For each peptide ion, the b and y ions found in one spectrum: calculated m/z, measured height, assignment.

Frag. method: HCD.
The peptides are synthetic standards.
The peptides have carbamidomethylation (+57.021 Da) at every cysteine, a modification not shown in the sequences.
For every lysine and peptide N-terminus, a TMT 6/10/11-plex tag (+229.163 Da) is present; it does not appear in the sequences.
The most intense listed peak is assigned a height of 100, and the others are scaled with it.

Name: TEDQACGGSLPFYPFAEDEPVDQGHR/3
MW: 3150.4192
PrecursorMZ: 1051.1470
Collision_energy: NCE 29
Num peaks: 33
175.119 14 y1
331.218 3 b1
369.199 9 y3
404.707 4 y7++
460.260 4 b2
497.258 62 y4
575.287 21 b3
612.285 10 y5
626.781 2 y11++
700.315 2 y12++
703.346 21 b4
711.353 3 y6
748.842 27 y13++
774.383 45 b5
808.406 57 y7
830.374 10 y14++
934.414 21 b6
937.449 38 y8
952.434 6 y16++
991.435 10 b7
1048.457 20 b8
1135.489 72 b9
1181.518 24 y10
1248.573 88 b10
1252.555 25 y11
1345.625 2 b11
1399.624 16 y12
1492.694 15 b12
1496.676 100 y13
1655.757 10 b13
1659.740 7 y14
1806.808 4 y15
1903.861 12 y16

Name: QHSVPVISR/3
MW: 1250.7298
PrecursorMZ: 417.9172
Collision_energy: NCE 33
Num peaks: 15
175.119 10 y1
248.147 39 b2++
262.151 4 y2
286.182 27 y5++
291.664 59 b3++
341.198 4 b4++
358.229 16 b1
375.235 25 y3
474.303 18 y4
495.288 19 b2
571.356 100 y5
582.320 21 b3
670.425 4 y6
681.388 6 b4
757.457 3 y7

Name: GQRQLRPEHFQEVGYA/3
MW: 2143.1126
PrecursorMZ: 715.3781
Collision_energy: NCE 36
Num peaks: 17
253.118 37 y2
286.179 6 b3++
287.192 2 b1
310.140 4 y3
415.250 4 b2
484.801 12 b6++
533.328 4 b7++
571.351 6 b3
597.849 29 b8++
666.378 27 b9++
739.913 27 b10++
803.942 22 b11++
868.463 100 b12++
917.997 14 b13++
946.508 73 b14++
968.595 4 b6
1028.040 2 b15++

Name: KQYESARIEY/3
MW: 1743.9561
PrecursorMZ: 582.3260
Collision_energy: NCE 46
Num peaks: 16
182.081 38 y1
294.218 21 b1++
358.247 43 b2++
439.779 35 b3++
504.300 100 b4++
547.816 95 b5++
580.309 7 y4
583.335 51 b6++
587.428 13 b1
651.346 15 y5
715.487 8 b2
738.378 44 y6
867.421 33 y7
1030.484 21 y8
1094.625 8 b5
1158.543 16 y9

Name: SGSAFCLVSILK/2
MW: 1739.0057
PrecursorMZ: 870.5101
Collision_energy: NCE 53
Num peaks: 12
317.202 36 b1
374.224 31 b2
376.276 41 y1
461.256 100 b3
489.360 19 y2
532.293 94 b4
602.444 3 y3
679.361 56 b5
689.476 6 y4
839.392 48 b6
952.476 13 b7
1051.544 2 b8

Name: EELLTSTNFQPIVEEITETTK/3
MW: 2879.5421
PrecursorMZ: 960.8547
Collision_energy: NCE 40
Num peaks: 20
359.213 11 b1
376.276 84 y1
477.323 71 y2
488.255 45 b2
578.371 77 y3
601.339 73 b3
707.414 52 y4
714.424 98 b4
808.461 100 y5
815.471 70 b5
902.503 29 b6
921.545 35 y6
1003.551 18 b7
1050.588 19 y7
1117.594 61 b8
1179.631 27 y8
1264.662 28 b9
1278.699 14 y9
1392.721 49 b10
1488.836 21 y11